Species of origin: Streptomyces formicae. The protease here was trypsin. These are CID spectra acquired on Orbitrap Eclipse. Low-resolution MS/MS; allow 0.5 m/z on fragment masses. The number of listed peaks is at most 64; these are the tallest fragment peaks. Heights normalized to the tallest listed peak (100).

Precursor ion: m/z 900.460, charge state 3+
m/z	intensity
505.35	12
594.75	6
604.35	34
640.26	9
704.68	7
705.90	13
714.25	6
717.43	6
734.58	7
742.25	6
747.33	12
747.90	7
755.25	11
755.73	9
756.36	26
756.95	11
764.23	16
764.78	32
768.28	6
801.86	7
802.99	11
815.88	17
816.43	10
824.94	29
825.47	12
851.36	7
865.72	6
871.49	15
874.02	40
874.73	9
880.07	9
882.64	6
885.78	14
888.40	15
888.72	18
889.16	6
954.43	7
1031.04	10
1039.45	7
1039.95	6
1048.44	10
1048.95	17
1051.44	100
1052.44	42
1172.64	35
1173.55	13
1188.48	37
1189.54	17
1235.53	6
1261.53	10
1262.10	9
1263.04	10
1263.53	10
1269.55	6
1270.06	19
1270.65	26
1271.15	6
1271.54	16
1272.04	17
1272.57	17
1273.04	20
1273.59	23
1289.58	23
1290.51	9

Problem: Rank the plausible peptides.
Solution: [+304.2071]-TVVPGLWDTHTHPWQSTYGGR
Assignment confidence: 0.99

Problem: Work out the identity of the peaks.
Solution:
1051.44	y9
1052.44	y9+i
1188.48	y10
1172.64	b8
604.35	b3
764.78	y13²⁺
824.94	b12²⁺
756.36	b11²⁺
1289.58	y11
1273.59	b9
815.88	b12-H2O²⁺
1048.95	y18²⁺
1189.54	y10+i
871.49	b6
1173.55	b8+i
705.90	b10²⁺
747.33	b11-H2O²⁺
505.35	b2
1263.04	b20²⁺
640.26	y6
1290.51	y11+i
954.43	y8
714.25	y12²⁺
594.75	y10²⁺
768.28	y7

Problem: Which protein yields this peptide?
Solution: TolB protein (KY5_0227c, A0A291Q171), residues 696 to 716.